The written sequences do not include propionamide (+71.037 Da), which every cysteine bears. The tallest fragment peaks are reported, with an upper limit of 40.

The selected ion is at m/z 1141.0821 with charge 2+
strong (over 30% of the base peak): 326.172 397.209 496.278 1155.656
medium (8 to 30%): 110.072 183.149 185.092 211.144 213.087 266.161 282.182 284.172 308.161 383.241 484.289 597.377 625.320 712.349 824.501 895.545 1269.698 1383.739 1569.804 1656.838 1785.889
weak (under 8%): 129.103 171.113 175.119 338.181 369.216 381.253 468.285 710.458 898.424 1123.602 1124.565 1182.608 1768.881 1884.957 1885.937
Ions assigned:
  284.17 y2 +HK
  383.24 y3 +V
  484.29 y4 +T
  597.38 y5 +I
  710.46 y6 +I
  824.50 y7 +N
  895.55 y8 +A
  1155.66 y10 +PY
  1269.70 y11 +N
  1383.74 y12 +N
  1569.80 y14 +GE
  1656.84 y15 +S
  1785.89 y16 +E
  1884.96 y17 +V
  213.09 b2 +DP
  326.17 b3 +I
  397.21 b4 +A
  496.28 b5 +V
  625.32 b6 +E
  712.35 b7 +S
  898.42 b9 +GE
  129.10 y1-H2O
  266.16 y2-H2O
  308.16 b3-H2O
  185.09 a2
  369.22 a4
  468.29 a5
  171.11 int AV
  183.15 int PI-CO
  211.14 int PI
  282.18 int PIA
  338.18 int TVH
  381.25 int PIAV
  110.07 imm H
Candidate: DPIAVESGENNPYANIITVHK 0.99
Elemental formula: C100H157N27O34; Share of listed intensity explained: 94%; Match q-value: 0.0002; Observed mass: 2280.150 Da; Residues the ladder does not order: D1-P2, G8-E9, P12-Y13, H20-K21

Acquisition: The protease used was trypsin. Spectra were acquired on Q Exactive.